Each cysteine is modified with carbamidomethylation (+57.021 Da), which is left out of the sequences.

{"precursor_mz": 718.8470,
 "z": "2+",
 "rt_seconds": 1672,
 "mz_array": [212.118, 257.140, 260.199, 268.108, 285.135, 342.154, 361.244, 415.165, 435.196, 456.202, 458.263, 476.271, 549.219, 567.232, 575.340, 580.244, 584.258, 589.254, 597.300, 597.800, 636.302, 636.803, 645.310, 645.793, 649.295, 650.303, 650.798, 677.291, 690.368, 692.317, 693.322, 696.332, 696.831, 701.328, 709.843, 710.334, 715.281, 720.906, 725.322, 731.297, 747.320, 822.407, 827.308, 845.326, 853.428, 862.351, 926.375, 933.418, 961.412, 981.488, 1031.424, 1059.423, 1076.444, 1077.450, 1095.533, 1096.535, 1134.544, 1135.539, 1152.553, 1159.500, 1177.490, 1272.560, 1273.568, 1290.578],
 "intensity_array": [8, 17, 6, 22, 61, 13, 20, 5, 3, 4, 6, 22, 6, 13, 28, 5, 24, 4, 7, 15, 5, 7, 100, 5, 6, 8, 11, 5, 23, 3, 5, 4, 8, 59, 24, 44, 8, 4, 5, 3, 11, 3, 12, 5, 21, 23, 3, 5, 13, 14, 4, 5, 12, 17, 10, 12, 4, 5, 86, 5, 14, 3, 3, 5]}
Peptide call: FHGNQYDVDTLK (99%)
Molecular formula: C64H93N17O21 | Explained intensity: 74% | Cleavages seen: 11 of 11 | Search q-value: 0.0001 | Residues the ladder does not order: none
Explained peaks:
  260.20 y2+ +LK
  361.24 y3+ +T
  476.27 y4+ +D
  575.34 y5+ +V
  690.37 y6+ +D
  853.43 y7+ +Y
  981.49 y8+ +Q
  1095.53 y9+ +N
  1152.55 y10+ +G
  645.31 y11++ +H
  285.14 b2+ +FH
  342.15 b3+ +G
  456.20 b4+ +N
  584.26 b5+ +Q
  747.32 b6+ +Y
  862.35 b7+ +D
  961.41 b8+ +V
  1076.44 b9+ +D
  1177.49 b10+ +T
  589.25 b10++
  1290.58 b11+ +L
  645.79 b11++
  458.26 y4-H2O+
  1134.54 y10-H2O+
  1135.54 y10-NH3+
  636.30 y11-H2O++
  636.80 y11-NH3++
  567.23 b5-NH3+
  845.33 b7-NH3+
  1059.42 b9-NH3+
  580.24 b10-H2O++
  1272.56 b11-H2O+
  257.14 a2+
  933.42 a8+
  709.84 precursor-H2O++
  710.33 precursor-NH3++
  1096.54 y9+ M+1
  1273.57 b11-H2O+ M+1

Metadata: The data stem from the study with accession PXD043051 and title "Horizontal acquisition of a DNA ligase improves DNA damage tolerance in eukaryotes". Sample species: Adineta vaga. Experimental condition: material: whole animal soluble protein extract. Proteins were proteolysed with trypsin. Instrument used: timsTOF Pro.